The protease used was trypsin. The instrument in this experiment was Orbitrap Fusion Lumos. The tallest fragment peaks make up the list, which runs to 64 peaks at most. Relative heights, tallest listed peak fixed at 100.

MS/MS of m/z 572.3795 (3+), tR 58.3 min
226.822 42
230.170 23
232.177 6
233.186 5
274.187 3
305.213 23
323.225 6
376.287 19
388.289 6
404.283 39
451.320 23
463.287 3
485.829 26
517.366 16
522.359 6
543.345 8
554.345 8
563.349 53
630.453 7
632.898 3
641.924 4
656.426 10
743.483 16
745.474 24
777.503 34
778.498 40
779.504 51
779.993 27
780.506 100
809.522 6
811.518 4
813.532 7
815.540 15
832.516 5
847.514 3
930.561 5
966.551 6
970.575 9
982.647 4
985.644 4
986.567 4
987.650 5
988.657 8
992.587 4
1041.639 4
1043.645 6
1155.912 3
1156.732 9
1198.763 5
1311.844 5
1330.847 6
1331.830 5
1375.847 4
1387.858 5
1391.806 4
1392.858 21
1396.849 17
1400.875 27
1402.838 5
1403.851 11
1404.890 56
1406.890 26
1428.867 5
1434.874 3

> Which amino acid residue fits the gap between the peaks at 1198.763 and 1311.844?
Gap 113.081: leucine or isoleucine (L/I), residue mass 113.084.

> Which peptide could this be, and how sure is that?
[TMTpro]-VILDSK[TMTpro]K[TMTpro]
Match confidence: high
Lower-ranked matches: none found

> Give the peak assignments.
451.320: y1 | 485.829: y3++ | 543.345: y4++ | 1198.763: y5 | 1311.844: y6 | 656.426: y6++ | 404.283: b1 | 517.366: b2 | 630.453: b3 | 745.474: b4 | 832.516: b5 | 376.287: a1 | 305.213: cleaved tag

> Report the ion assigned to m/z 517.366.
Peak m/z 517.366 -> b2: the first 2 residues (VI), charge 1+.